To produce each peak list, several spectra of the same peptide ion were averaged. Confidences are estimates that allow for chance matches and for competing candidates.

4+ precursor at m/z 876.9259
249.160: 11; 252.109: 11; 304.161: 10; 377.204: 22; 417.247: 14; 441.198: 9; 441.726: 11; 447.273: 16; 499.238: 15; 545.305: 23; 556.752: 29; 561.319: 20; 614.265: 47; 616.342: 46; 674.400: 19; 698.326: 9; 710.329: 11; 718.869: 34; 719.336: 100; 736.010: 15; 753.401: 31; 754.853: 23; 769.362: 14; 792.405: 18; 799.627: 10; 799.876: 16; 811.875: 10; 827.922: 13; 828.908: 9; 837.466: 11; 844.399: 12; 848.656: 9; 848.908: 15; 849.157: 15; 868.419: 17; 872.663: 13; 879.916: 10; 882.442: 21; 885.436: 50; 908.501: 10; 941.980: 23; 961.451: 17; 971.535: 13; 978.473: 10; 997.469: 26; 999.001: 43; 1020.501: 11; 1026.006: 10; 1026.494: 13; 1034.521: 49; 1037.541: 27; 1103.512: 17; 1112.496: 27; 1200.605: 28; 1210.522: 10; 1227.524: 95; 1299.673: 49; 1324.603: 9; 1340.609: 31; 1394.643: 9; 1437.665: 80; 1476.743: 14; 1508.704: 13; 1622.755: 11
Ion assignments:
mz,ion
304.161,y2 +ER
417.247,y3 +L
545.305,y4 +Q
616.342,y5 +A
753.401,y6 +H
377.204,y6^2+
882.442,y7 +E
441.726,y7^2+
997.469,y8 +D
499.238,y8^2+
1112.496,y9 +D
556.752,y9^2+
1227.524,y10 +N[Deamidated]
614.265,y10^2+
1340.609,y11 +L
1437.665,y12 +P
719.336,y12^2+
1508.704,y13 +A
754.853,y13^2+
1622.755,y14 +N
811.875,y14^2+
868.419,y15^2+ +L
961.451,y17^2+ +AD
1103.512,y19^2+ +HF
736.010,y19^3+
799.627,y27^4+
848.656,y29^4+ +PV
447.273,b4
561.319,b5 +N
674.400,b6 +I
837.466,b7 +Y
908.501,b8 +A
1037.541,b9 +E
1200.605,b10 +Y
1299.673,b11 +V
718.869,b12^2+ +H
792.405,b13^2+ +F
827.922,b14^2+ +A
885.436,b15^2+ +D
941.980,b16^2+ +L
999.001,b17^2+ +N
1034.521,b18^2+ +A
1026.006,b18-NH3^2+
872.663,parent-NH3^4+
252.109,HN internal
441.198,PLN[Deamidated]D internal
799.876,y27^4+ 13C
848.908,y29^4+ 13C
849.157,y29^4+ 13C2
1026.494,b18-NH3^2+ 13C
Matches:
1. LPVHNIYAEYVHFADLNAPLN[Deamidated]DDEHAQLER (99%)
Modifications: deamidation on N21
Explained intensity: 89%
Bond coverage: 27 of 29
Protein match: Phosphoribosylformylglycinamidine synthase (purL, P15254)
Location: 28-57
Organism: Escherichia coli

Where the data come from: The sample under study is from Escherichia coli. Fragmentation = HCD.